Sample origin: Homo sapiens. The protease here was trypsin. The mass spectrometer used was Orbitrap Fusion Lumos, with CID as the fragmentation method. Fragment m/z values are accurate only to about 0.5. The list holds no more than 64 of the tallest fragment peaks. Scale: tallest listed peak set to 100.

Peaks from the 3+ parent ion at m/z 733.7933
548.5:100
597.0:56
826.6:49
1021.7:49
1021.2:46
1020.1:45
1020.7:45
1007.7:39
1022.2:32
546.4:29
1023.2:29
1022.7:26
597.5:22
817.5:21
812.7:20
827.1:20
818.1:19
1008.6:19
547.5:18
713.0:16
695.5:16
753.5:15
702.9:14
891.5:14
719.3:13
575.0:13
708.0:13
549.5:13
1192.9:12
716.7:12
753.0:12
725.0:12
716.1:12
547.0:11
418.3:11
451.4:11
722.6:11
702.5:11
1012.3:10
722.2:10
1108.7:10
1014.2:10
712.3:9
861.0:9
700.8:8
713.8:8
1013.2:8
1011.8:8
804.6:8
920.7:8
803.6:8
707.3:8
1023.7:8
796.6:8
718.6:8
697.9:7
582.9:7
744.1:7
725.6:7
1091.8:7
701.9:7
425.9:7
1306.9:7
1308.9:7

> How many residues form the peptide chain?
Peptide length = 11 residues.

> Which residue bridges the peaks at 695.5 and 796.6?
It works out to 101.1, which fits threonine (T) (residue mass 101.0).

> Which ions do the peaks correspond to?
| m/z | ion |
|---|---|
| 451.4 | y1 +K(tmtpro) |
| 548.5 | y2 +P |
| 695.5 | y3 +F |
| 796.6 | y4 +T |
| 1007.7 | y6 +PN |
| 1108.7 | y7 +T |
| 891.5 | y10++ +K(tmtpro)LQ |
| 418.3 | b1 +(tmtpro)-I |
| 425.9 | b2++ +K(tmtpro) |
| 1091.8 | b4 +LQ |
| 1192.9 | b5 +T |
| 597.0 | b5++ |
| 702.9 | b7++ +PN |
| 753.0 | b8++ +T |
| 826.6 | b9++ +F |
| 744.1 | b8-H2O++ |
| 549.5 | y2 13C |
| 1008.6 | y6 13C |

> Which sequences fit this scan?
(tmtpro)-IK(tmtpro)LQTPNTFPK(tmtpro), 99%

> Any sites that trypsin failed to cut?
After K2; 1 in total.